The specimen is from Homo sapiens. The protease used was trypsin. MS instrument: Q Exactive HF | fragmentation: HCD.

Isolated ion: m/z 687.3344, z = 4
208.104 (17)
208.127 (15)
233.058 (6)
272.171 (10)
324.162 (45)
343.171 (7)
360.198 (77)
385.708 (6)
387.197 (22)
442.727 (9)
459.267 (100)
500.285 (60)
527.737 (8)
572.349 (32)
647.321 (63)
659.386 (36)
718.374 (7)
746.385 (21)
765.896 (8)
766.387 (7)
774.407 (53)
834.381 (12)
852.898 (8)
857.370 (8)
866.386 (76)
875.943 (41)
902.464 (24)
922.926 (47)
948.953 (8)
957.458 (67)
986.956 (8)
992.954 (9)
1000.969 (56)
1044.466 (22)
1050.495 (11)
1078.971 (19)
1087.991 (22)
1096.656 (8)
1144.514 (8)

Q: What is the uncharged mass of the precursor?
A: Mass (neutral) 2745.308 Da, computed as (m/z − 1.00728) × 4.

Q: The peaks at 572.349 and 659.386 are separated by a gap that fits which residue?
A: Here the gap is 87.037, a match for serine (S) with its residue mass of 87.032.

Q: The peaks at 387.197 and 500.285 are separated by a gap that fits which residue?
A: The residue mass of leucine or isoleucine (L/I) is 113.084, which matches the gap of 113.088.

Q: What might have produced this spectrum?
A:
  RTELM[Oxidation]VSM[Dioxidation]GYTREEIQDSLVGQR | 0.90

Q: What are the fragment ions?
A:
459.27 y4
360.20 y3
866.39 b14++
957.46 y16++
647.32 b5
500.29 b4
1000.97 y17++
774.41 y7
922.93 b15++
324.16 b5++
875.94 y15++
659.39 y6
572.35 y5
902.46 y8
1087.99 b18++
387.20 b3
1044.47 b17++
746.39 b6
1078.97 b18-H2O++
1050.50 y18++
442.73 y8-H2O++
857.37 b14-H2O++
765.90 y13++
948.95 y16-NH3++
986.96 b16++
1144.51 b19++
343.17 y3-NH3

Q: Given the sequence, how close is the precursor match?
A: The calculated m/z is 687.3338, so the error is +0.8 ppm.